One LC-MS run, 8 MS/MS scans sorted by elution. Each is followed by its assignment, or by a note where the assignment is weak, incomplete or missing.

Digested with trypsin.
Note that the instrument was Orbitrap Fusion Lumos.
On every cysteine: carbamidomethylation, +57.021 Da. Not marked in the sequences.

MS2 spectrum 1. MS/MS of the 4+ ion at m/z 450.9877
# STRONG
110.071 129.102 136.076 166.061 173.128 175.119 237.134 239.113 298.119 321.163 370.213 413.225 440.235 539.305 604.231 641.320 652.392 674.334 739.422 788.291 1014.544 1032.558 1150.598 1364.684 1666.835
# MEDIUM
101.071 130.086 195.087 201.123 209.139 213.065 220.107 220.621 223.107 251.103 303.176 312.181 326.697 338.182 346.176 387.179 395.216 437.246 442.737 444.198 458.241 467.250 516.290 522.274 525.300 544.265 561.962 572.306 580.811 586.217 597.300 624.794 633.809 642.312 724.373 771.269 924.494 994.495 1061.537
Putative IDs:
* VHTVVDRPQQPMTHR: firm
Annotated peaks: 413.225: y3 | 1364.684: y11 | 237.134: b2 | 110.071: imm H | 641.320: y5 | 1032.558: b9 | 175.119: y1 | 674.334: y11-NH3++ | 173.128: TV-CO internal | 1014.544: b9-H2O | 239.113: HT internal | 1150.598: y9 | 321.163: y5++ | 544.265: y4 | 994.495: y8 | 580.811: b10++ | 201.123: TV internal | 209.139: a2 | 101.071: imm Q | 522.274: y13+++ | 312.181: y2 | 624.794: y10-NH3++ | 437.246: b4 | 338.182: b3 | 395.216: y3-H2O

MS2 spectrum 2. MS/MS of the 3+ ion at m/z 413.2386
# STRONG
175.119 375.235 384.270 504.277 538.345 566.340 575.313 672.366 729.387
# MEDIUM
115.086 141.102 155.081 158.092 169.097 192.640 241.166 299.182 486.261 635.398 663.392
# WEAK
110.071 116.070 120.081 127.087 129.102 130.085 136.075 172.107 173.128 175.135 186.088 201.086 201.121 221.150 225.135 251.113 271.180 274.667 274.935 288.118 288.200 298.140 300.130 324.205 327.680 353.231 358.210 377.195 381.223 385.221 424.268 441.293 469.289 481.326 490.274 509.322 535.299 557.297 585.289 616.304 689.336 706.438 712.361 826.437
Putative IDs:
* AARVAPAEPLSR: fair
* AARVAPAPELSR: speculative
Annotated peaks, assuming the first: 566.340: b6 | 672.366: y6 | 538.345: a6 | 375.235: y3 | 175.119: y1 | 299.182: b3 | 141.102: AP-CO internal | 115.086: a2 | 169.097: AP internal | 158.092: y1-NH3 | 441.293: a5 | 424.268: RVAP internal | 298.140: PAE internal | 381.223: b4-NH3 | 469.289: b5 | 173.128: LS-CO internal | 358.210: y3-NH3 | 201.121: LS internal | 274.667: b6-H2O++ | 327.680: y6-H2O++ | 201.086: AE internal

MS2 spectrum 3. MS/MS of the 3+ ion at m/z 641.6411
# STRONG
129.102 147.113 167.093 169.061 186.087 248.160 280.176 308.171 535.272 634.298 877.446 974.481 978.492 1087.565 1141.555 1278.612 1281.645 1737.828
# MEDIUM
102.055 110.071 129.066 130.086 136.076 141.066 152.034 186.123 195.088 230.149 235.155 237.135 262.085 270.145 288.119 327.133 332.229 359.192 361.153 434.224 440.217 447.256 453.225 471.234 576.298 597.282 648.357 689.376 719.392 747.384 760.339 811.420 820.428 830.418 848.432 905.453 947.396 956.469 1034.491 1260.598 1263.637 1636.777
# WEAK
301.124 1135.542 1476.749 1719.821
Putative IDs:
* GQTCVVHYTGMLEDGKK: firm
Annotated peaks: 129.102: y1-H2O | 1278.612: y11 | 1737.828: y15 | 978.492: y9 | 1141.555: y10 | 147.113: y1 | 186.087: b2 | 169.061: b2-NH3 | 877.446: y8 | 110.071: imm H | 332.229: y3 | 689.376: y6 | 1636.777: y14 | 130.086: y1-NH3 | 361.153: TCV internal | 136.076: imm Y | 576.298: y5 | 447.256: y4 | 1260.598: y11-H2O | 820.428: y7 | 102.055: imm E | 1476.749: y13 | 1719.821: y15-H2O

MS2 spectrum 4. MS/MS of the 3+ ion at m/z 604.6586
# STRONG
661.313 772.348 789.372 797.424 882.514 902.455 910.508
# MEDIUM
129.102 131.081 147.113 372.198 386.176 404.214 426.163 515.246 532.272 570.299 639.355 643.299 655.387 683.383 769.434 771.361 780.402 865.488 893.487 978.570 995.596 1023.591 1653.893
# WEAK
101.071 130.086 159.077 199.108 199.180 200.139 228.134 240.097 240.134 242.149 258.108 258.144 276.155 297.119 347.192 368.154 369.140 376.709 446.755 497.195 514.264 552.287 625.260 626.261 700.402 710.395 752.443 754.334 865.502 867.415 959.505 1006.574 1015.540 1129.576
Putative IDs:
* SAGRPTINLLQEQGAEK: firm
Annotated peaks: 797.424: b8 | 910.508: b9 | 789.372: y7 | 772.348: y7-NH3 | 882.514: a9 | 902.455: y8 | 661.313: y6 | 683.383: b7 | 404.214: y4 | 1023.591: b10 | 532.272: y5 | 655.387: a7 | 515.246: y5-NH3 | 771.361: y7-H2O | 643.299: y6-H2O | 1653.893: y15 | 780.402: b8-NH3 | 131.081: a2 | 893.487: b9-NH3 | 570.299: b6 | 995.596: a10 | 372.198: b4 | 147.113: y1 | 769.434: a8 | 129.102: y1-H2O | 159.077: b2 | 200.139: IN-CO internal | 276.155: y2 | 258.144: y2-H2O | 258.108: QE internal | 1015.540: y9 | 228.134: IN internal | 347.192: y3 | 242.149: LQ internal | 1006.574: b10-NH3 | 101.071: imm Q | 552.287: b6-H2O | 240.097: QE-H2O internal | 1129.576: y10 | 130.086: y1-NH3 | 514.264: y5-H2O | 199.108: PT internal | 446.755: b9-H2O++

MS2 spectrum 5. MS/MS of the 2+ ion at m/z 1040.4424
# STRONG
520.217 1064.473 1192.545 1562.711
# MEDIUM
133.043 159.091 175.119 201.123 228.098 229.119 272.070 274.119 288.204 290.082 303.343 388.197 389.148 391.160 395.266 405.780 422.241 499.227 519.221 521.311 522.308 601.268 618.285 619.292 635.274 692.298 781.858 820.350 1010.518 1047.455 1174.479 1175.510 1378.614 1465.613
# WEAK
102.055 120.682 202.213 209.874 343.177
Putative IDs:
* VECEPSWQPFQGHCYR: firm
Annotated peaks: 1064.473: y8 | 1562.711: y12 | 1192.545: y9 | 692.298: y5 | 1047.455: y8-NH3 | 159.091: imm W | 290.082: EC internal | 175.119: y1 | 389.148: b3 | 1175.510: y9-NH3 | 1378.614: y10 | 272.070: EC-H2O internal | 820.350: y6 | 635.274: y4 | 229.119: b2 | 781.858: y12++ | 133.043: imm C(cam) | 274.119: SW internal | 201.123: a2 | 102.055: imm E

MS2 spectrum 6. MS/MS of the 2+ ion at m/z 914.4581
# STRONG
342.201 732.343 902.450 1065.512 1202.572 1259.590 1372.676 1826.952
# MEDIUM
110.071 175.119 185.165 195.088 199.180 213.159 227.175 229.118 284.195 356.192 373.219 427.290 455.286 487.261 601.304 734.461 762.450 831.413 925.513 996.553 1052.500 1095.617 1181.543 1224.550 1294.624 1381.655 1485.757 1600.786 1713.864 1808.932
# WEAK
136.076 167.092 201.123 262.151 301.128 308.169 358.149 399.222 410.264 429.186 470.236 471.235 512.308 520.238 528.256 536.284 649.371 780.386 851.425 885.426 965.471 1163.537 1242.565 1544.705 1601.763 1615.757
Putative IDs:
* VLAYSIESNAFIEESR: good
Annotated peaks: 1181.543: y10 | 1381.655: y12 | 1052.500: y9 | 213.159: b2 | 1294.624: y11 | 284.195: b3 | 185.165: a2 | 175.119: y1 | 780.386: y6 | 1615.757: y14 | 965.471: y8 | 262.151: y2 | 851.425: y7 | 136.076: imm Y | 520.238: y4 | 1163.537: y10-H2O

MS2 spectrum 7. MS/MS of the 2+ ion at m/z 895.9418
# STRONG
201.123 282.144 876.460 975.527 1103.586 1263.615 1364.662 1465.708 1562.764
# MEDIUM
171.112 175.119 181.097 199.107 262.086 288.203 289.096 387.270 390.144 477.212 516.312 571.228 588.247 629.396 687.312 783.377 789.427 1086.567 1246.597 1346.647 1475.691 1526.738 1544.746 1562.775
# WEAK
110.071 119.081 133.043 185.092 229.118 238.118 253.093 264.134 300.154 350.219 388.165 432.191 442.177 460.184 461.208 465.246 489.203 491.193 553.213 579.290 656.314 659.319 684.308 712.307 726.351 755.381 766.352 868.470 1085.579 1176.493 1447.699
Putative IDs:
* DIPTTCQVSCLEVLR: firm
Annotated peaks: 876.460: y7 | 975.527: y8 | 1263.615: y10 | 1562.764: y13 | 1103.586: y9 | 1364.662: y11 | 201.123: a2 | 1465.708: y12 | 282.144: PTT-H2O internal | 789.427: y6 | 199.107: PT internal | 387.270: y3 | 588.247: PTTCQ internal | 171.112: PT-CO internal | 175.119: y1 | 181.097: PT-H2O internal | 1086.567: y9-NH3 | 1346.647: y11-H2O | 516.312: y4 | 288.203: y2 | 629.396: y5 | 687.312: PTTCQV internal | 1246.597: y10-NH3 | 1544.746: y13-H2O | 289.096: CQ internal | 262.086: TC internal | 390.144: TCQ internal | 300.154: PTT internal | 460.184: PTTC internal | 388.165: CQV internal | 1447.699: y12-H2O | 133.043: imm C(cam) | 229.118: b2 | 491.193: TTCQ internal | 1085.579: y9-H2O

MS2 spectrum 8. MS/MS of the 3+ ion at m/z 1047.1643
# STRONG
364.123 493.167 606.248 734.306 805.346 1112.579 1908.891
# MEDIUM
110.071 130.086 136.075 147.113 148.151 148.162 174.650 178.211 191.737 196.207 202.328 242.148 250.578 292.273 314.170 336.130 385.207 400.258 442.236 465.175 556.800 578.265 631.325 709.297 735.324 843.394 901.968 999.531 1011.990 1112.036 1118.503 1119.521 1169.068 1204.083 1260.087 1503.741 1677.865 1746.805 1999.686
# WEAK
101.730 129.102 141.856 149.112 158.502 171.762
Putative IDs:
* (pyro)-QDHELQALEAIYGADFQDLRPDACGPVK: good
Annotated peaks: 493.167: b4 | 606.248: b5 | 805.346: b7 | 1908.891: y17 | 364.123: b3 | 734.306: b6 | 1112.579: y10 | 465.175: a4 | 136.075: imm Y | 336.130: a3 | 631.325: y6 | 385.207: ALEA internal | 314.170: ALE internal | 1118.503: b10 | 843.394: y8 | 400.258: y4 | 147.113: y1 | 110.071: imm H | 242.148: LQ internal | 556.800: y10++ | 130.086: y1-NH3 | 129.102: y1-H2O